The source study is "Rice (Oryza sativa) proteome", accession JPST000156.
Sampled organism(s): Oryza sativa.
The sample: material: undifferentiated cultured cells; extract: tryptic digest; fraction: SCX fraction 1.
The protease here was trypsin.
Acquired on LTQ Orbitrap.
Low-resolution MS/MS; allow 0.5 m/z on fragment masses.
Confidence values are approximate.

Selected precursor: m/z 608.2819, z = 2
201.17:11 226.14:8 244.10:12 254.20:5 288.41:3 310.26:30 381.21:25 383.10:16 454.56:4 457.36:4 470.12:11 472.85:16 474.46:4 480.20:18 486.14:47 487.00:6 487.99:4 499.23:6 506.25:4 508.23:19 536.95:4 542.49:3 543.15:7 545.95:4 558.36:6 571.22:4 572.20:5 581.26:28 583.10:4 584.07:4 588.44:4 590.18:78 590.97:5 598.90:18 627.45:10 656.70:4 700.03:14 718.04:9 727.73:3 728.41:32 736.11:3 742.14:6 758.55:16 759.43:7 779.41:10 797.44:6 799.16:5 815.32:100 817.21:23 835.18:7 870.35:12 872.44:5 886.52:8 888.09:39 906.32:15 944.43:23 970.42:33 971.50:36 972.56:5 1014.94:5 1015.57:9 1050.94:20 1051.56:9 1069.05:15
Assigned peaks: 310.26: y2, 381.21: y3, 480.20: y4, 627.45: y5, 728.41: y6, 815.32: y7, 944.43: y8, 472.85: y8(2+), 1015.57: y9, 508.23: y9(2+), 201.17: b2, 736.11: b7, 835.18: b8, 906.32: b9, 797.44: y7-18, 254.20: b3-18, 383.10: b4-18, 470.12: b5-18, 571.22: b6-18, 817.21: b8-18, 1051.56: b10-18, 244.10: a3
Best hit: EAAESTM[Oxidation]VAYK
ID confidence: very high
PTMs: oxidation on M7 | Molecular formula: C51H82N12O20S | Intensity explained: 44% | Taxon: Oryza sativa | Observed mass: 1214.549 Da